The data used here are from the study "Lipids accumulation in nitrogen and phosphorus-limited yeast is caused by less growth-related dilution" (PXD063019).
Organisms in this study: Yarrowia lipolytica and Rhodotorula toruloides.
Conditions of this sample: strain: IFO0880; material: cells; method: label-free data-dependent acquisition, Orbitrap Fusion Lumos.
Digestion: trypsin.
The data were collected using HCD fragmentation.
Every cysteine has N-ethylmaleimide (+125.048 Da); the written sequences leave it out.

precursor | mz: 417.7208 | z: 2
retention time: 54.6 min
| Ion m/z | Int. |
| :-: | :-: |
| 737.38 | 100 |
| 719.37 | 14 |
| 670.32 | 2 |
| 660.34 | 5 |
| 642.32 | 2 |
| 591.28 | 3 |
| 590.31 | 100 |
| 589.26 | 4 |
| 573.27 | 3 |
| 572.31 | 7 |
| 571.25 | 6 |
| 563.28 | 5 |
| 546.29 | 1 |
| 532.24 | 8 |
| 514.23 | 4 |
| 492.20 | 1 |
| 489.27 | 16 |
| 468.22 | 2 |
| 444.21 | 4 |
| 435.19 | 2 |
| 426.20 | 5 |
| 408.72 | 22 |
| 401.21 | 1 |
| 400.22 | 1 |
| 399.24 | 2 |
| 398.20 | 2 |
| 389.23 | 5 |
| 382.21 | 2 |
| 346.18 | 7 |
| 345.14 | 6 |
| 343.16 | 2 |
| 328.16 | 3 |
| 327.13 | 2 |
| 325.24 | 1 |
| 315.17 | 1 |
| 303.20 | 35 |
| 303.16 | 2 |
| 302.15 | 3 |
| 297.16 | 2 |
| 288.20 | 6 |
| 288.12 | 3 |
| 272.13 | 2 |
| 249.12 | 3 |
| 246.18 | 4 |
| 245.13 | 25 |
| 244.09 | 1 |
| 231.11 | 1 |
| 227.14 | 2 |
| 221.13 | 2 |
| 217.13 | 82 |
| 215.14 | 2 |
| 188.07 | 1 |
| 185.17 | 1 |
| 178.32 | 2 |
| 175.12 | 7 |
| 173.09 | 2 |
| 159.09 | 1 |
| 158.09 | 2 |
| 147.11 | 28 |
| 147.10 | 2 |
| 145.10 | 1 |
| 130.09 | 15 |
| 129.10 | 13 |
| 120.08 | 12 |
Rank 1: PFTADGVK
Estimated confidence: high, 99%
Alternative assignments: none in contention
Mods: none
Calculated monoisotopic mass: 833.4283 Da
Matched intensity: 86%
Bond coverage: 6 of 7
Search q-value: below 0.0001
Observed mass: 833.427 Da
Residues the ladder does not order: A4-D5
Peaks accounted for: 147.11 -> y1, 246.18 -> y2, 303.20 -> y3, 489.27 -> y5, 590.31 -> y6, 737.38 -> y7, 245.13 -> b2, 346.18 -> b3, 532.24 -> b5, 589.26 -> b6, 129.10 -> y1-H2O, 130.09 -> y1-NH3, 400.22 -> y4-H2O, 401.21 -> y4-NH3, 719.37 -> y7-H2O, 328.16 -> b3-H2O, 514.23 -> b5-H2O, 571.25 -> b6-H2O, 670.32 -> b7-H2O, 217.13 -> a2, 408.72 -> p-H2O^2, 145.10 -> internal-TA-CO, 173.09 -> internal-TA, 221.13 -> internal-FT-CO, 231.11 -> internal-FT-H2O, 244.09 -> internal-ADG, 249.12 -> internal-FT, 272.13 -> internal-DGV, 288.12 -> internal-TAD, 345.14 -> internal-TADG, 435.19 -> internal-FTAD, 120.08 -> immonium F